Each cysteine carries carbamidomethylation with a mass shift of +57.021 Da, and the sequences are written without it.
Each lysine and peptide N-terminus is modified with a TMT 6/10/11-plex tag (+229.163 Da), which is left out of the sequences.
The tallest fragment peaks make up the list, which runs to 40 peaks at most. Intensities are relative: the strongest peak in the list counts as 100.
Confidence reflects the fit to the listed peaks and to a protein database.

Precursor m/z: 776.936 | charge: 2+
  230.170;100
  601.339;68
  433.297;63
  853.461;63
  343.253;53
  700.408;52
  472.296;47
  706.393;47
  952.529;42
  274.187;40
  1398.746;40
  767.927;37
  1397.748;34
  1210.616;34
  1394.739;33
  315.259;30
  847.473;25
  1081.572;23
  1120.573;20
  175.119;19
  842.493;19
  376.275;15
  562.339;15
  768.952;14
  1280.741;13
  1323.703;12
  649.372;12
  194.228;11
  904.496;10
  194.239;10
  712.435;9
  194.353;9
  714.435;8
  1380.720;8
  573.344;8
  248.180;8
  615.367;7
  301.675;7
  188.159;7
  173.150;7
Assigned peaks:
| m/z | ion |
|---|---|
| 230.17 | tag ion |
| 315.26 | a1 |
| 343.25 | b1 |
| 376.28 | y1 |
| 433.30 | y2 |
| 472.30 | b2 |
| 562.34 | y3 |
| 573.34 | a3 |
| 601.34 | b3 |
| 649.37 | y4 |
| 700.41 | b4 |
| 706.39 | y5 |
| 767.93 | precursor-H2O^2+ |
| 847.47 | b5 |
| 853.46 | y6 |
| 904.50 | b6 |
| 952.53 | y7 |
| 1081.57 | y8 |
| 1120.57 | b8 |
| 1210.62 | y9 |
Peptide matches:
- IEEVFGSEGK, probability 99%
Modified residues: only the fixed ones
Theoretical neutral mass: 1551.8550 Da
Matched intensity: 71%
Cleavages seen: 9 of 9
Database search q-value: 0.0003
Order not shown by the fragments: none

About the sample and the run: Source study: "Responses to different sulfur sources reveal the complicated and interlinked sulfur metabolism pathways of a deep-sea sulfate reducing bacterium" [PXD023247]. The sample originates from Oceanidesulfovibrio marinus. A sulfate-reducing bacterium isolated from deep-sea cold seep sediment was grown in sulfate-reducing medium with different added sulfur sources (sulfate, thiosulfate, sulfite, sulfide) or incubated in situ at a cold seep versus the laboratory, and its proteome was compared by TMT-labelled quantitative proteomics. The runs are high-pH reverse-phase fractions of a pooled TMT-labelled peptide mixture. Sample conditions: run type: fraction series; strain: CS1; material: cells. The protein sample was treated with trypsin for digestion. These are HCD spectra acquired on Q Exactive Plus.